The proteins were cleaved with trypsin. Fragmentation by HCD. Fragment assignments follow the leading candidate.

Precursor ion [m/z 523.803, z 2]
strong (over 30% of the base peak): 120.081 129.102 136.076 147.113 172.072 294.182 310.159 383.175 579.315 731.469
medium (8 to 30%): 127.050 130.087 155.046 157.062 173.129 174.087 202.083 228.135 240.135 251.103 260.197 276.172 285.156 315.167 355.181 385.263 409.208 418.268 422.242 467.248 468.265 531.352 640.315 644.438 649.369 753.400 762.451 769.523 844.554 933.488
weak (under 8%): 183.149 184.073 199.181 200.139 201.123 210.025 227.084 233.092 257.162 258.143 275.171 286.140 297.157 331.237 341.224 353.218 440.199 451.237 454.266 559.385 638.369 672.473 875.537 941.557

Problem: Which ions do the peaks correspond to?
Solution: 147.113 y1 +K, 275.171 y2 +Q, 422.242 y3 +F, 649.369 y5 +NI, 762.451 y6 +L, 875.537 y7 +L, 172.072 b2 +GN, 285.156 b3 +L, 129.102 y1-H2O, 130.087 y1-NH3, 258.143 y2-NH3, 155.046 b2-NH3, 257.162 a3, 120.081 immonium F

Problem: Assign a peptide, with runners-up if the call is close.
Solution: GNLLNIFQK
Conf.: very strong, 99%
Lower-ranked matches: none
Likely co-fragmented peptide: NSLSLLSALK, charge 2, m/z 523.32; its peaks: 202.083 b2, 260.197 y2, 315.167 b3, 331.237 y3, 418.268 y4, 531.352 y5, 644.438 y6, 731.469 y7, 844.554 y8